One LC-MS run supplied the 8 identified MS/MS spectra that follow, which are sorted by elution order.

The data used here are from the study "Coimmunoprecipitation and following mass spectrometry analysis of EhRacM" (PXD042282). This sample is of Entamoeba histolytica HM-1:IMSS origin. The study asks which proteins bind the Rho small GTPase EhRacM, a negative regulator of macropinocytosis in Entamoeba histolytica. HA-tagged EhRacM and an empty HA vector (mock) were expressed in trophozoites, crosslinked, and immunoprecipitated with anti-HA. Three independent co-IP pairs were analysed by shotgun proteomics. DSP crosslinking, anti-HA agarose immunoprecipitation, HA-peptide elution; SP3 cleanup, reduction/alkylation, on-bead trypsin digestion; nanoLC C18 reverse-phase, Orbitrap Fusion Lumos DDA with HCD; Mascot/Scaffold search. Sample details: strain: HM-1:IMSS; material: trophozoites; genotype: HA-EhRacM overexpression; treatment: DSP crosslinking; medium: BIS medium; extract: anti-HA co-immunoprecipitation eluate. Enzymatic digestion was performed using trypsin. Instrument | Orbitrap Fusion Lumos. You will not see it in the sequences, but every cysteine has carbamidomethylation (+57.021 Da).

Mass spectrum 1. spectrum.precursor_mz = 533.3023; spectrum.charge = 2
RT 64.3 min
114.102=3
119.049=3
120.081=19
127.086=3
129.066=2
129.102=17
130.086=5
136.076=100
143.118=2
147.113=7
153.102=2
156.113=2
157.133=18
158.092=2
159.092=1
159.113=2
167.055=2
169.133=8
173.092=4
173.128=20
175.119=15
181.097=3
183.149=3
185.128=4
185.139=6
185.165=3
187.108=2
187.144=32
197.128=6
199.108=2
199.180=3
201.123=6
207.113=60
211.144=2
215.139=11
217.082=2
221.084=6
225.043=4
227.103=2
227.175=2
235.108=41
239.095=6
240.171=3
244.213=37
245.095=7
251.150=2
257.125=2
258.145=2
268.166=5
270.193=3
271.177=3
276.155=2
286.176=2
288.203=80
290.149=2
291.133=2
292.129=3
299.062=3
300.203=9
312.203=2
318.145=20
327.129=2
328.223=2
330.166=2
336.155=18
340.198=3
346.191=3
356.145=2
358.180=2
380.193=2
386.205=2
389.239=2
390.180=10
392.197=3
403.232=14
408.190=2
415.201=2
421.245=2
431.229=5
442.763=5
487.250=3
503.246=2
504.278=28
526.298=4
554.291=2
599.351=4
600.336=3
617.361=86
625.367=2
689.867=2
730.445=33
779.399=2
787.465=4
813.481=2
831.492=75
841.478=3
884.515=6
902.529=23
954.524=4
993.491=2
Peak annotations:
m/z 175.119: y1
m/z 288.203: y2
m/z 403.232: y3
m/z 504.278: y4
m/z 617.361: y5
m/z 730.445: y6
m/z 831.492: y7
m/z 902.529: y8
m/z 235.108: b2
m/z 336.155: b3
m/z 158.092: y1-NH3
m/z 270.193: y2-H2O
m/z 271.177: y2-NH3
m/z 386.205: y3-NH3
m/z 487.250: y4-NH3
m/z 599.351: y5-H2O
m/z 600.336: y5-NH3
m/z 813.481: y7-H2O
m/z 884.515: y8-H2O
m/z 442.763: y8-H2O 2+
m/z 318.145: b3-H2O
m/z 431.229: b4-H2O
m/z 207.113: a2
m/z 173.092: int. AT
m/z 187.144: int. TI-CO
m/z 197.128: int. TI-H2O
m/z 199.180: int. IL-CO
m/z 215.139: int. TI
m/z 217.082: int. TD
m/z 227.175: int. IL
m/z 268.166: int. ATI-H2O
m/z 286.176: int. ATI
m/z 328.223: int. TIL
m/z 330.166: int. LTD
m/z 136.076: immonium Y
Top hit: YATILTDLR
Confidence: very strong
Lower-ranked matches: n/a
Mods: none
Neutral mass: 1064.590 Da

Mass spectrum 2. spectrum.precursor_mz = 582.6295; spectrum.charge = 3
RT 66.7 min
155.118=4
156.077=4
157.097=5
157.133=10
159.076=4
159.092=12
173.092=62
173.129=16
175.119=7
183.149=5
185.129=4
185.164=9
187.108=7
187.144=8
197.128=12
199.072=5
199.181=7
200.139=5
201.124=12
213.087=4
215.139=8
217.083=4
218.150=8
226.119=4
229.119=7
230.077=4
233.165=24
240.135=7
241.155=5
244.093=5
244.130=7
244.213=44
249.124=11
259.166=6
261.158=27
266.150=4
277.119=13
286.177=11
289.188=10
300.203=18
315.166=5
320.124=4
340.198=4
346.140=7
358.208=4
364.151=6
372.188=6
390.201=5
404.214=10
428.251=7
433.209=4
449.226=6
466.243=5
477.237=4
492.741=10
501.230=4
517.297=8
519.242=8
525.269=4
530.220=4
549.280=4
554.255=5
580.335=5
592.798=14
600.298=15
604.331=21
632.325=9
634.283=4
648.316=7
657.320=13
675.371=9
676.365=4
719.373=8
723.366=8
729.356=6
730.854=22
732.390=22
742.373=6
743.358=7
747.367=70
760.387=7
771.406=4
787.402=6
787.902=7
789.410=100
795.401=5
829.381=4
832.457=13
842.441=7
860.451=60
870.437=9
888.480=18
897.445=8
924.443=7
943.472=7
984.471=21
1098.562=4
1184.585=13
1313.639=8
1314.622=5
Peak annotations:
m/z 261.158: y2
m/z 390.201: y3
m/z 519.242: y4
m/z 632.325: y5
m/z 760.387: y6
m/z 897.445: y7
m/z 449.226: y7 2+
m/z 984.471: y8
m/z 492.741: y8 2+
m/z 549.280: y9 2+
m/z 1184.585: y10
m/z 592.798: y10 2+
m/z 1313.639: y11
m/z 657.320: y11 2+
m/z 730.854: y12 2+
m/z 787.402: y13 2+
m/z 525.269: y13 3+
m/z 173.092: b2
m/z 286.177: b3
m/z 743.358: b13 2+
m/z 244.130: y2-NH3
m/z 372.188: y3-H2O
m/z 501.230: y4-H2O
m/z 742.373: y6-H2O
m/z 648.316: y11-H2O 2+
m/z 346.140: int. FES-H2O
m/z 364.151: int. FES
m/z 466.243: int. ISHQ
m/z 477.237: int. LFES
m/z 787.902: y13 2+ 13C
Top hit: TALFESISHQIEENK
Confidence: very strong
Lower-ranked matches: n/a
Mods: none
Neutral mass: 1744.867 Da

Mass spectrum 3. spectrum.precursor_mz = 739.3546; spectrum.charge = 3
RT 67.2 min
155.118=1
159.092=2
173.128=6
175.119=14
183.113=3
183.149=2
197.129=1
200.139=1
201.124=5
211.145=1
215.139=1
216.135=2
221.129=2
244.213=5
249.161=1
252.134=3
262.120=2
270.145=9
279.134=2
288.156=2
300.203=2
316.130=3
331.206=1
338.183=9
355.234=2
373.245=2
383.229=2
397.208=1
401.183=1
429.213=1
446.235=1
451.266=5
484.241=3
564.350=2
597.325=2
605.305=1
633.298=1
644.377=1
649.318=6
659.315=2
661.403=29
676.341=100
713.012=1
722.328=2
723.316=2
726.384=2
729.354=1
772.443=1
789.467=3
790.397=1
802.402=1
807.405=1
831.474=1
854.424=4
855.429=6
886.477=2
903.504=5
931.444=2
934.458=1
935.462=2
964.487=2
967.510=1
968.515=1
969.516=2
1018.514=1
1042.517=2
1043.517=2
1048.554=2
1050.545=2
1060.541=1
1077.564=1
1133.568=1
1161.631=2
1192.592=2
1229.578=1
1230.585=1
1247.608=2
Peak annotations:
m/z 175.119: y1
m/z 338.183: y2
m/z 451.266: y3
m/z 564.350: y4
m/z 661.403: y5
m/z 331.206: y5 2+
m/z 789.467: y6
m/z 903.504: y7
m/z 1050.545: y8
m/z 201.124: b2
m/z 288.156: b3
m/z 644.377: y5-NH3
m/z 772.443: y6-NH3
m/z 886.477: y7-NH3
m/z 183.113: b2-H2O
m/z 270.145: b3-H2O
m/z 383.229: b4-H2O
m/z 173.128: a2
Top hit: LSSIFNENNM[+15.9949]M[+15.9949]NQPLIYR
Confidence: very strong
Lower-ranked matches: n/a
Mods: oxidation on M10 and oxidation on M11
Neutral mass: 2215.042 Da

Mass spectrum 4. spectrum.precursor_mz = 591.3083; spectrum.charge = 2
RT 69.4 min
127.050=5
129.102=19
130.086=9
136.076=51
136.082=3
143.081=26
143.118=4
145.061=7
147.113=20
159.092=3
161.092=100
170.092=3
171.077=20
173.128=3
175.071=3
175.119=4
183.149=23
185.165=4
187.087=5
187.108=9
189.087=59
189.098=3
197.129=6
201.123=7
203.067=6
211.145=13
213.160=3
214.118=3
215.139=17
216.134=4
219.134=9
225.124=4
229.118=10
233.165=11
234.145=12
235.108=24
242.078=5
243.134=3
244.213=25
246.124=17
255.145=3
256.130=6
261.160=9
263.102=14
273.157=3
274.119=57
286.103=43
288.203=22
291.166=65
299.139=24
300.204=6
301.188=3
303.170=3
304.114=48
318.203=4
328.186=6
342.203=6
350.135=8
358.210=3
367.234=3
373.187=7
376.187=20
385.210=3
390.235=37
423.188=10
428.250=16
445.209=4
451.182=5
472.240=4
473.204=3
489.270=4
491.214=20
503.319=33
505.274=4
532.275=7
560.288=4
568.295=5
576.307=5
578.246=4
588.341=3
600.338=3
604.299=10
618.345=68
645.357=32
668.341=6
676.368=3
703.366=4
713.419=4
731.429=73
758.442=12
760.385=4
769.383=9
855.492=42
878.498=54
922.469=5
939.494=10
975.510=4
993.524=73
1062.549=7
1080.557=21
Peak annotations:
m/z 147.113: y1
m/z 234.145: y2
m/z 291.166: y3
m/z 390.235: y4
m/z 503.319: y5
m/z 618.345: y6
m/z 731.429: y7
m/z 878.498: y8
m/z 993.524: y9
m/z 1080.557: y10
m/z 189.087: b2
m/z 304.114: b3
m/z 451.182: b4
m/z 129.102: y1-H2O
m/z 130.086: y1-NH3
m/z 216.134: y2-H2O
m/z 273.157: y3-H2O
m/z 600.338: y6-H2O
m/z 713.419: y7-H2O
m/z 975.510: y9-H2O
m/z 1062.549: y10-H2O
m/z 171.077: b2-H2O
m/z 286.103: b3-H2O
m/z 161.092: a2
m/z 423.188: a4
m/z 127.050: int. GS-H2O
m/z 145.061: int. GS
m/z 175.071: int. SD-CO
m/z 185.165: int. LV-CO
m/z 201.123: int. LD-CO
m/z 203.067: int. SD
m/z 213.160: int. LV
m/z 229.118: int. LD
m/z 233.165: int. FL-CO
m/z 235.108: int. DF-CO
m/z 261.160: int. FL
m/z 263.102: int. DF
m/z 328.186: int. DLV
m/z 342.203: int. LDL
m/z 350.135: int. SDF
m/z 376.187: int. DFL
m/z 385.210: int. DLVG
m/z 489.270: int. FLDL
m/z 491.214: int. DFLD
Top hit: TSDFLDLVGSK
Confidence: very strong
Lower-ranked matches: n/a
Mods: none
Neutral mass: 1180.602 Da

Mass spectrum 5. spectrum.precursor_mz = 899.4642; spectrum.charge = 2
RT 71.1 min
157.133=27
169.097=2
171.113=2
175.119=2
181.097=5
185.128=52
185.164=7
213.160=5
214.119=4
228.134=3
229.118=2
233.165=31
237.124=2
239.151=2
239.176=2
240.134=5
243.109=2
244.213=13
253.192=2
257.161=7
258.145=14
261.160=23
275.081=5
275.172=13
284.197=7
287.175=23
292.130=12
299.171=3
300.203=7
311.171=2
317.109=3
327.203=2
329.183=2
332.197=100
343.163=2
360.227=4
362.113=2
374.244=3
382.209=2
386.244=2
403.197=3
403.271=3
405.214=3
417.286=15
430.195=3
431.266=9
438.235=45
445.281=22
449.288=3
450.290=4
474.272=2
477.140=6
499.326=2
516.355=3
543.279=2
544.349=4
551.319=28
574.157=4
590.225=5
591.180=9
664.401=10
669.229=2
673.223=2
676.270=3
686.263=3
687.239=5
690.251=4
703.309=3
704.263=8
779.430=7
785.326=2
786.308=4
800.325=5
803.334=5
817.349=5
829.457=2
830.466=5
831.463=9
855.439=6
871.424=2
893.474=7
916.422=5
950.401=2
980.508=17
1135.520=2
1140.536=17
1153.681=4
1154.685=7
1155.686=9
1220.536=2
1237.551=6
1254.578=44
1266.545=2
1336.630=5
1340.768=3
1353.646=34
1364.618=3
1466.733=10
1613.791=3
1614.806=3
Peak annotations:
m/z 275.172: y2
m/z 438.235: y3
m/z 551.319: y4
m/z 664.401: y5
m/z 779.430: y6
m/z 893.474: y7
m/z 980.508: y8
m/z 1140.536: y9
m/z 1254.578: y10
m/z 1353.646: y11
m/z 1466.733: y12
m/z 1613.791: y13
m/z 185.128: b2
m/z 332.197: b3
m/z 445.281: b4
m/z 544.349: b5
m/z 257.161: y2-H2O
m/z 258.145: y2-NH3
m/z 1237.551: y10-NH3
m/z 1336.630: y11-NH3
m/z 855.439: y14-NH3 2+
m/z 157.133: a2
m/z 417.286: a4
m/z 516.355: a5
m/z 185.164: int. IV-CO
m/z 213.160: int. IV
m/z 214.119: int. VN
m/z 229.118: int. DI
m/z 233.165: int. LF-CO
m/z 261.160: int. LF
m/z 275.081: int. NC
m/z 292.130: int. YQ
m/z 317.109: int. SND
m/z 327.203: int. IVN
m/z 343.163: int. NDI
m/z 360.227: int. FIV
m/z 362.113: int. NCS
m/z 374.244: int. LFI
m/z 405.214: int. IYQ
m/z 430.195: int. SNDI
m/z 474.272: int. FIVN
m/z 477.140: int. CSND
m/z 1614.806: y13 13C
Top hit: ALFIVNCSNDIIYQK
Confidence: very strong
Lower-ranked matches: n/a
Mods: only the fixed ones
Neutral mass: 1796.914 Da

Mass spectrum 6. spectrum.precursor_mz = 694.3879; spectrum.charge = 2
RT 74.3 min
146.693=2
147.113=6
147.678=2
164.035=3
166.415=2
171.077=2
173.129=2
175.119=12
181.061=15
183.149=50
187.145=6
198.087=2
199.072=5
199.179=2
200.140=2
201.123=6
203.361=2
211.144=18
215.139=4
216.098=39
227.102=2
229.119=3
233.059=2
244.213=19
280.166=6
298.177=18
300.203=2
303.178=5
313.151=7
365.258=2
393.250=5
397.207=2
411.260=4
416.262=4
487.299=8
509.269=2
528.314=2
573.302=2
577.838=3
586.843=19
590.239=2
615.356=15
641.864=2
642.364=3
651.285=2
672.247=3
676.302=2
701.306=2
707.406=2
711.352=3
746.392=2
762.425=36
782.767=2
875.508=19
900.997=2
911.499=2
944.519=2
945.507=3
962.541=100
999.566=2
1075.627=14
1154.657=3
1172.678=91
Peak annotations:
m/z 175.119: y1
m/z 303.178: y2
m/z 416.262: y3
m/z 487.299: y4
m/z 615.356: y5
m/z 762.425: y6
m/z 875.508: y7
m/z 962.541: y8
m/z 1075.627: y9
m/z 1172.678: y10
m/z 586.843: y10 2+
m/z 216.098: b2
m/z 313.151: b3
m/z 945.507: y8-NH3
m/z 577.838: y10-H2O 2+
m/z 641.864: y11-H2O 2+
m/z 642.364: y11-NH3 2+
m/z 198.087: b2-H2O
m/z 199.072: b2-NH3
m/z 173.129: int. IS-CO
m/z 183.149: int. PI-CO
m/z 201.123: int. IS
m/z 211.144: int. PI
m/z 280.166: int. PIS-H2O
m/z 298.177: int. PIS
m/z 411.260: int. PISL
Top hit: SQPISLFQALQR
Confidence: very strong
Lower-ranked matches: n/a
Mods: none
Neutral mass: 1386.761 Da

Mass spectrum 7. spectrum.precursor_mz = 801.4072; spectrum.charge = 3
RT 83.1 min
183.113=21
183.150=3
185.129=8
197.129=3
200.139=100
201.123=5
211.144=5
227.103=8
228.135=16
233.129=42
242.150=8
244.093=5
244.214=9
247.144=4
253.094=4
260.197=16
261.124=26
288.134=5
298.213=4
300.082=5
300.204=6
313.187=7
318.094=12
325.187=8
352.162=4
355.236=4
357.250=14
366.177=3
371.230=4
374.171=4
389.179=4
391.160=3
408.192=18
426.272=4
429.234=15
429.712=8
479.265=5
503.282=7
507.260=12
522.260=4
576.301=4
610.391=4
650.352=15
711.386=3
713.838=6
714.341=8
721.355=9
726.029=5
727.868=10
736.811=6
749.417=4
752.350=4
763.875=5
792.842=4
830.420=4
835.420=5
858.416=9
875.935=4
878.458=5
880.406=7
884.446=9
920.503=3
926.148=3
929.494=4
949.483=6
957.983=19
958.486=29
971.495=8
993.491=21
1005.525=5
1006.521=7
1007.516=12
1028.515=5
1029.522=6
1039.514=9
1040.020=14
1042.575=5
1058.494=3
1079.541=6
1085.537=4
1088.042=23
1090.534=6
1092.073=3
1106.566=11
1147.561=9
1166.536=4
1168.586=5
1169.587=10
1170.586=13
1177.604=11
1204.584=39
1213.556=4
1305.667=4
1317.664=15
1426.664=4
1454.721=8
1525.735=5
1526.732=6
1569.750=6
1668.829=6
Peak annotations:
m/z 260.197: y2
m/z 503.282: y4
m/z 650.352: y5
m/z 749.417: y6
m/z 878.458: y7
m/z 993.491: y8
m/z 1090.534: y9
m/z 1147.561: y10
m/z 1204.584: y11
m/z 1317.664: y12
m/z 1454.721: y13
m/z 727.868: y13 2+
m/z 1569.750: y14
m/z 1668.829: y15
m/z 884.446: y16 2+
m/z 957.983: y17 2+
m/z 1039.514: y18 2+
m/z 1088.042: y19 2+
m/z 228.135: b2
m/z 325.187: b3
m/z 1085.537: b9
m/z 371.230: y3-H2O
m/z 875.935: y16-NH3 2+
m/z 1079.541: y19-NH3 2+
m/z 200.139: a2
m/z 183.150: int. LP-CO
m/z 211.144: int. LP
m/z 233.129: int. PY-CO
m/z 244.093: int. NE
m/z 247.144: int. FV
m/z 253.094: int. DH
m/z 261.124: int. PY
m/z 352.162: int. VDH
m/z 366.177: int. DHL
m/z 391.160: int. FNE
m/z 408.192: int. PYF
m/z 507.260: int. PYFV
m/z 721.355: int. PYFVVD
m/z 958.486: y17 2+ 13C
m/z 1040.020: y18 2+ 13C
Top hit: NLPYFVVDHLGGPDEVFNEIK
Confidence: very strong
Lower-ranked matches: n/a
Mods: none
Neutral mass: 2401.200 Da

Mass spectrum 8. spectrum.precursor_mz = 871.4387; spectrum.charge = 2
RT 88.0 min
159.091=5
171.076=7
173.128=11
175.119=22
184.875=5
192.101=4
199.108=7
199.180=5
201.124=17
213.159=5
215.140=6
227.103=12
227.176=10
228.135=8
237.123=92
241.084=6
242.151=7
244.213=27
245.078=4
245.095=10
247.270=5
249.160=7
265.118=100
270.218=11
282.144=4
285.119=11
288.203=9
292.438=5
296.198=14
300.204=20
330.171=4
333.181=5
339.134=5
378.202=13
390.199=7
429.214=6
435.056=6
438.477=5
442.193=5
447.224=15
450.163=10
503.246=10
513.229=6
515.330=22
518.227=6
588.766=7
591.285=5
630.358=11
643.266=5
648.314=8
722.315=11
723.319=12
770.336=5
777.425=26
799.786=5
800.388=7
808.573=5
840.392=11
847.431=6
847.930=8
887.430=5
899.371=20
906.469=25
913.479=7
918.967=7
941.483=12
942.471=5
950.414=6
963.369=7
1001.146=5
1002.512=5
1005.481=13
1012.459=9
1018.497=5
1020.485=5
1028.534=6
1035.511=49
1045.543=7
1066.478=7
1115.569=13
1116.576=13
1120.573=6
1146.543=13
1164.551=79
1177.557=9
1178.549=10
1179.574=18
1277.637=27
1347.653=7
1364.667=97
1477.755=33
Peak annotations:
m/z 175.119: y1
m/z 288.203: y2
m/z 515.330: y4
m/z 630.358: y5
m/z 777.425: y6
m/z 906.469: y7
m/z 1035.511: y8
m/z 1164.551: y9
m/z 1277.637: y10
m/z 1364.667: y11
m/z 1477.755: y12
m/z 265.118: b2
m/z 378.202: b3
m/z 1146.543: y9-H2O
m/z 1347.653: y11-NH3
m/z 447.224: b4-H2O
m/z 237.123: a2
m/z 173.128: int. IS-CO
m/z 199.180: int. LL-CO
m/z 201.124: int. IS
m/z 227.176: int. LL
m/z 228.135: int. NL
Top hit: TYISLEEEFDNLLR
Confidence: very strong
Lower-ranked matches: n/a
Mods: none
Neutral mass: 1740.863 Da